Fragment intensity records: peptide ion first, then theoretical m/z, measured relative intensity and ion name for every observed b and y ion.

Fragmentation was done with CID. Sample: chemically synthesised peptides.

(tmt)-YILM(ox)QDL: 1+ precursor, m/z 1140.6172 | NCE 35
1009.523 [100] "b6+" | 506.318 [60] "b2+" | 619.402 [45] "b3+" | 766.437 [28] "b4+" | 894.496 [25] "b5+" | 393.234 [10] "b1+"
635.307 [9] "y5+" | 748.391 [9] "y6+" | 522.223 [3] "y4+"

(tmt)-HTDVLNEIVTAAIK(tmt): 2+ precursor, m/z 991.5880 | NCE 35
583.304 [100] "b3+" | 1399.872 [54] "y11+" | 732.482 [46] "y5+" | 376.276 [42] "y1+" | 831.550 [42] "y6+" | 1038.542 [41] "b7+"
1151.626 [39] "b8+" | 1187.720 [36] "y9+" | 1300.804 [35] "y10+" | 682.372 [34] "b4+" | 1250.694 [34] "b9+" | 944.634 [30] "y7+"
560.397 [28] "y3+" | 795.456 [28] "b5+" | 489.360 [25] "y2+" | 909.499 [25] "b6+" | 631.434 [21] "y4+" | 1493.816 [21] "b12+"
1073.677 [19] "y8+" | 1615.947 [19] "y13+" | 519.775 [17] "b7++" | 1606.900 [17] "b13+" | 367.229 [11] "b1+" | 1514.899 [11] "y12+"
576.317 [10] "b8++" | 1422.779 [10] "b11+" | 1351.742 [8] "b10+" | 468.277 [5] "b2+" | 625.851 [4] "b9++" | 676.375 [3] "b10++"
747.412 [3] "b12++" | 700.440 [2] "y11++" | 808.477 [1] "y13++"

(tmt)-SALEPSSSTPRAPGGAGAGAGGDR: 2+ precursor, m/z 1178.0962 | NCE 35
1091.040 [100] "b23++" | 863.417 [55] "y20++" | 630.366 [31] "b4+" | 942.439 [14] "y12+" | 1013.476 [11] "y13+" | 1413.754 [9] "b12+"
501.323 [8] "b3+" | 1089.562 [8] "b9+" | 1342.716 [8] "b11+" | 1725.826 [7] "y20+" | 388.239 [4] "b2+" | 984.480 [4] "y22++"
1019.999 [4] "y23++" | 845.386 [3] "y11+" | 901.483 [3] "b7+" | 927.938 [3] "y21++" | 988.515 [3] "b8+" | 1266.630 [3] "y15+"
660.306 [2] "y8+" | 814.451 [2] "b6+" | 912.476 [2] "b18++" | 940.987 [2] "b19++" | 1367.677 [2] "y16+" | 1695.886 [2] "b16+"
1752.908 [2] "b17+" | 1823.945 [2] "b18+" | 1952.004 [2] "b20+" | 532.247 [1] "y6+" | 603.284 [1] "y7+" | 727.419 [1] "b5+"
731.343 [1] "y9+" | 788.365 [1] "y10+" | 976.505 [1] "b20++" | 1005.016 [1] "b21++" | 1541.741 [1] "y18+" | 1567.828 [1] "b14+"

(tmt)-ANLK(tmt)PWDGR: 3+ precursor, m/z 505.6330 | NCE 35
642.379 [100] "b7++" | 232.140 [93] "y2+" | 443.300 [25] "b4++" | 670.890 [11] "b8++" | 630.299 [9] "y5+" | 301.207 [4] "b1+"
415.250 [4] "b2+" | 528.334 [4] "b3+" | 175.119 [2] "y1+" | 550.824 [2] "y7++"

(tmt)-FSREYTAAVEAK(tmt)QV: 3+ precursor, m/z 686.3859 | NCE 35
627.838 [100] "b9++" | 578.303 [90] "b8++" | 803.482 [47] "y5+" | 674.440 [40] "y4+" | 906.506 [40] "b12++" | 727.878 [33] "b11++"
603.403 [30] "y3+" | 692.359 [27] "b10++" | 542.785 [23] "b7++" | 719.393 [23] "y11++" | 902.551 [23] "y6+" | 840.960 [17] "y13++"
507.266 [13] "b6++" | 1155.600 [13] "b8+" | 620.372 [10] "b3+" | 970.536 [10] "b13++" | 973.588 [10] "y7+" | 310.690 [7] "b3++"
375.211 [7] "b4++" | 522.816 [7] "y8++" | 573.340 [7] "y9++" | 1044.625 [7] "y8+" | 464.271 [3] "b2+" | 487.298 [3] "y7++"
749.414 [3] "b4+" | 912.478 [3] "b5+" | 1013.525 [3] "b6+" | 1084.562 [3] "b7+" | 1254.668 [3] "b9+" | 1383.711 [3] "b10+"

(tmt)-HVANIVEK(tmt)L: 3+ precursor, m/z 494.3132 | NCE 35
382.734 [100] "b5++" | 618.402 [55] "y3+" | 432.269 [47] "b6++" | 326.192 [32] "b4++" | 717.471 [23] "y4+" | 489.360 [15] "y2+"
764.462 [10] "b5+" | 359.239 [8] "y4++" | 651.378 [8] "b4+" | 537.335 [7] "b3+" | 472.803 [3] "y6++" | 415.781 [2] "y5++"
466.298 [2] "b2+" | 863.530 [2] "b6+"

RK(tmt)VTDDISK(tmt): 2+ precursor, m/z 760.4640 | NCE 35
576.392 [100] "y3+" | 691.419 [68] "y4+" | 376.276 [58] "y1+" | 944.536 [49] "b6+" | 1363.820 [49] "y8+" | 907.493 [37] "y6+"
1006.562 [35] "y7+" | 572.830 [30] "b8++" | 463.308 [26] "y2+" | 829.509 [26] "b5+" | 1144.652 [19] "b8+" | 514.366 [18] "b2+"
682.414 [15] "y8++" | 613.435 [14] "b3+" | 472.772 [13] "b6++" | 806.446 [13] "y5+" | 714.482 [10] "b4+" | 346.213 [9] "y4++"
1057.620 [9] "b7+" | 529.314 [4] "b7++" | 454.250 [2] "y6++" | 415.258 [1] "b5++"

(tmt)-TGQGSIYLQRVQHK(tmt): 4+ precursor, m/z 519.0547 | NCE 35
650.888 [100] "y8++" | 434.261 [43] "y8+++" | 569.356 [30] "y7++" | 773.435 [23] "b6+" | 513.335 [20] "y2+" | 660.351 [17] "b5+"
707.430 [15] "y9++" | 471.956 [13] "y9+++" | 573.319 [10] "b4+" | 500.966 [9] "y10+++" | 331.218 [7] "b1+" | 376.276 [7] "y1+"
379.907 [6] "y7+++" | 448.785 [6] "y5++" | 566.648 [5] "b13+++" | 936.499 [4] "b7+" | 299.526 [3] "y5+++" | 641.393 [3] "y3+"
667.375 [3] "b10++" | 716.909 [3] "b11++" | 750.946 [3] "y10++" | 779.457 [3] "y11++" | 780.938 [3] "b12++" | 257.171 [2] "y2++"
562.660 [2] "y12+++" | 370.734 [1] "y4++" | 388.239 [1] "b2+" | 740.462 [1] "y4+"

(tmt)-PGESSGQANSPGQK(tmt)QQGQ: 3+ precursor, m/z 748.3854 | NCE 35
550.307 [100] "y8++" | 650.844 [41] "y10++" | 593.823 [36] "y9++" | 1144.543 [31] "b10+" | 892.471 [26] "b14++" | 1020.529 [26] "b16++"
1099.606 [23] "y8+" | 956.500 [15] "b15++" | 1057.511 [15] "b9+" | 1049.040 [14] "b17++" | 687.351 [12] "b5+" | 943.468 [11] "b8+"
872.431 [10] "b7+" | 473.269 [9] "y6++" | 686.363 [9] "y11++" | 1002.553 [9] "y7+" | 817.473 [7] "y5+" | 460.215 [6] "y4+"
513.287 [3] "b3+" | 600.319 [3] "b4+" | 332.156 [2] "y3+" | 778.903 [2] "y13++" | 945.531 [2] "y6+" | 958.967 [2] "y17++"
1186.638 [2] "y9+" | 501.780 [1] "y7++"

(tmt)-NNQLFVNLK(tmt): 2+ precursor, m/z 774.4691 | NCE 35
849.540 [100] "y5+" | 376.276 [95] "y1+" | 603.403 [95] "y3+" | 699.399 [94] "b4+" | 586.315 [90] "b3+" | 846.467 [88] "b5+"
702.471 [78] "y4+" | 945.536 [72] "b6+" | 962.624 [61] "y6+" | 1172.662 [54] "b8+" | 1059.578 [49] "b7+" | 489.360 [45] "y2+"
1090.682 [28] "y7+" | 344.213 [24] "b1+" | 458.256 [24] "b2+" | 1204.725 [24] "y8+" | 425.273 [4] "y5++" | 545.845 [4] "y7++"
481.815 [2] "y6++"

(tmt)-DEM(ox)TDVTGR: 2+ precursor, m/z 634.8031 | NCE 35
432.257 [100] "y4+" | 837.350 [60] "b5+" | 345.197 [20] "b1+" | 474.240 [10] "b2+" | 924.409 [10] "y8+"